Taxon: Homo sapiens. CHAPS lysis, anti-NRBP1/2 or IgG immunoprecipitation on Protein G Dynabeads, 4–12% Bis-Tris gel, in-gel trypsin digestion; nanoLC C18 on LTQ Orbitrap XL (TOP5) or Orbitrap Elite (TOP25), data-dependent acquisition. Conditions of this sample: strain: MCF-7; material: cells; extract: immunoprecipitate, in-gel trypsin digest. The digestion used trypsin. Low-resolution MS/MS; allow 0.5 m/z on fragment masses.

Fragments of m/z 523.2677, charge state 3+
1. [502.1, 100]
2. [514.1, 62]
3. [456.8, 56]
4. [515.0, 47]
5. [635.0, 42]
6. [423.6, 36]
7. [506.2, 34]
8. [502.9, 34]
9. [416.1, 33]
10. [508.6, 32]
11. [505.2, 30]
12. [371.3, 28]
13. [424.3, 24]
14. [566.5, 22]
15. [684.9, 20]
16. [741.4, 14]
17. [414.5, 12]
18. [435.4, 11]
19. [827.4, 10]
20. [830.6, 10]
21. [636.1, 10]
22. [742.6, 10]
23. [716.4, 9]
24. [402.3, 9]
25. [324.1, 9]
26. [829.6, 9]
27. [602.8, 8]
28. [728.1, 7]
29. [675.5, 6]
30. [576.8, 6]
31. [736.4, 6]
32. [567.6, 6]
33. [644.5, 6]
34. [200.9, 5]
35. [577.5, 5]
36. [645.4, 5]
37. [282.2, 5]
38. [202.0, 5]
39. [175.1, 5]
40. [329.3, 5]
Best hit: LSVHDM(ox)KPLDSPGR
Assignment confidence: confident
Modifications: oxidation on M6
Theoretical neutral mass: 1566.7824 Da
Mass error: -0.7 ppm
From protein: Thyroid receptor-interacting protein 11 (TRIP11, Q15643)
Location: 1881-1894
Ion assignments:
ion	m/z
y1	175.1
y3	329.3
y4	416.1
y6	644.5
y7	741.4
y7²⁺	371.3
y8²⁺	435.4
y9²⁺	508.6
y10²⁺	566.5
y11²⁺	635.0
y11³⁺	423.6
y12³⁺	456.8
y13²⁺	728.1
b2	200.9
b7	827.4
b7²⁺	414.5
b10²⁺	576.8
y12-H2O²⁺	675.5
b3-H2O	282.2